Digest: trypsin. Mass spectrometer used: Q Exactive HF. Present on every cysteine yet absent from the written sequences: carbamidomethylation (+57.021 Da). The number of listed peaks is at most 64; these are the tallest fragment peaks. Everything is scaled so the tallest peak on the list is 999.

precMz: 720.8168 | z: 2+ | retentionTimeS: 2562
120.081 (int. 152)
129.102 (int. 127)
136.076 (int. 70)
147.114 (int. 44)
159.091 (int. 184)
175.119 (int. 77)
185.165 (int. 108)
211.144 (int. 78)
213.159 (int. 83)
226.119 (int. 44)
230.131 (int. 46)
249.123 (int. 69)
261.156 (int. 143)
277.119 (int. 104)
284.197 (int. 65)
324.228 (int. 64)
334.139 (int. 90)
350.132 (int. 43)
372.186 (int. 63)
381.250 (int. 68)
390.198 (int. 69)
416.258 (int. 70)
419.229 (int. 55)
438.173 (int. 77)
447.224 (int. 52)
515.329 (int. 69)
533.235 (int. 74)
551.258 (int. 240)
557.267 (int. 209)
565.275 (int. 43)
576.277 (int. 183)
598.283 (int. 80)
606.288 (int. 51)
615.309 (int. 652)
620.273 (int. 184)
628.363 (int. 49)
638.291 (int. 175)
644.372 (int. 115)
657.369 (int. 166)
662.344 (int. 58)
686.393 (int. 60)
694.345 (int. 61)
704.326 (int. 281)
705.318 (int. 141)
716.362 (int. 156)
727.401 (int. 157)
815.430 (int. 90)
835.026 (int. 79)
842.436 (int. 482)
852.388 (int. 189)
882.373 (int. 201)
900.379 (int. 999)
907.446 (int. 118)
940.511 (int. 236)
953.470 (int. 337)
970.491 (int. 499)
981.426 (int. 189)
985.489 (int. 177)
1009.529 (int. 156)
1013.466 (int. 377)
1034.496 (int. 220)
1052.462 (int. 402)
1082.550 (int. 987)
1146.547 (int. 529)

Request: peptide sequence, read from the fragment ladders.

The precursor has m/z 720.8168 and charge 2+, which gives a neutral mass of 1439.619 Da.

Series: y; read from: C-terminus; start: water plus a proton (19.018):
y1 147.114: +128.096 = K
y2 261.156: +114.042 = N
y3 390.198: +129.042 = E
y4 576.277: +186.079 = W
y5 705.318: +129.041 = E
y6 852.388: +147.070 = F
y7 981.426: +129.038 = E
y8 1052.462: +71.036 = A
MH+ minus the last y ion: 388.16 = a stretch of undetermined residues

Together the steps give (388.16 Da)AEFEWENK, with each open stretch written as its mass.

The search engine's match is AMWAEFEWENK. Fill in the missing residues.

388.16 Da is AMW, whose residues add up to 388.157.
The whole peptide comes to 1439.618 Da, against 1439.619 measured.

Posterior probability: 99%
Peak annotations:
1052.462  y8
852.388  y6
981.426  y7
159.091  W immonium
576.277  y4
120.081  F immonium
261.156  y2
705.318  y5
129.102  y1-H2O
390.198  y3
372.186  y3-H2O
147.114  y1